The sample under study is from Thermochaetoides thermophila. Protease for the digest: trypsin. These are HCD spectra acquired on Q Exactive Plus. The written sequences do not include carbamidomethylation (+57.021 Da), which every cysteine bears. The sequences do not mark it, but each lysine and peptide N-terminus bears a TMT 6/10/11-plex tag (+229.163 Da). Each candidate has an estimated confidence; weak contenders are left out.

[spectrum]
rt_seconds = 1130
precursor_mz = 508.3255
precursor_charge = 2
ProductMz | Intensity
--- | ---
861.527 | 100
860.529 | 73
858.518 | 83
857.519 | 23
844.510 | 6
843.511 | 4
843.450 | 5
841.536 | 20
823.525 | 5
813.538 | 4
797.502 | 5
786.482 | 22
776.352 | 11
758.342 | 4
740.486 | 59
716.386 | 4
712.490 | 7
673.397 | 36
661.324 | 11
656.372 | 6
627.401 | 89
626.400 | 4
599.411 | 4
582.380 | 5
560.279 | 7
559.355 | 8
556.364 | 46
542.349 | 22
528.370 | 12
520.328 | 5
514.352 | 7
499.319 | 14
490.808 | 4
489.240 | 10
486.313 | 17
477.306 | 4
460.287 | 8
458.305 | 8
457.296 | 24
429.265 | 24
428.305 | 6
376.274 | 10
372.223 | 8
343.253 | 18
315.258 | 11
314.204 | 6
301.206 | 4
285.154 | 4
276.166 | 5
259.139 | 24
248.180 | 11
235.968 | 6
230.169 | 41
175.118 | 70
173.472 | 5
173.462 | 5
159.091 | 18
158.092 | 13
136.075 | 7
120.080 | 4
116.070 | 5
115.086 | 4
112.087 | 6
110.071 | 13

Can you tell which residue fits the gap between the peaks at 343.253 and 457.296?
A difference of 114.043 is observed; it matches asparagine (N), residue mass 114.043.

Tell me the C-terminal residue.
Arginine, written R.

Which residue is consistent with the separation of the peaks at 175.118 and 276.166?
The interval measures 101.048 and matches threonine (T), residue mass 101.048.

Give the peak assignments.
112.087 (imm. R-NH3); 158.092 (y1-NH3); 175.118 (y1); 230.169 (cleaved tag); 259.139 (y2-NH3); 276.166 (y2); 285.154 (internal-NVA); 315.258 (a1); 343.253 (b1); 372.223 (y3-NH3); 457.296 (b2); 460.287 (y4); 499.319 (parent-H2O^2); 528.370 (a3); 556.364 (b3); 559.355 (y5); 627.401 (b4); 656.372 (y6-NH3); 673.397 (y6); 712.490 (a5); 740.486 (b5); 813.538 (a6); 823.525 (b6-H2O); 841.536 (b6)

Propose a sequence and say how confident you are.
LNVALTR
Assignment confidence: almost certain, 99%

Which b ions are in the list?
b1, b2, b3, b4, b5 and b6.

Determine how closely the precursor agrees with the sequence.
The error is -2.4 ppm, given a calculated m/z of 508.3267.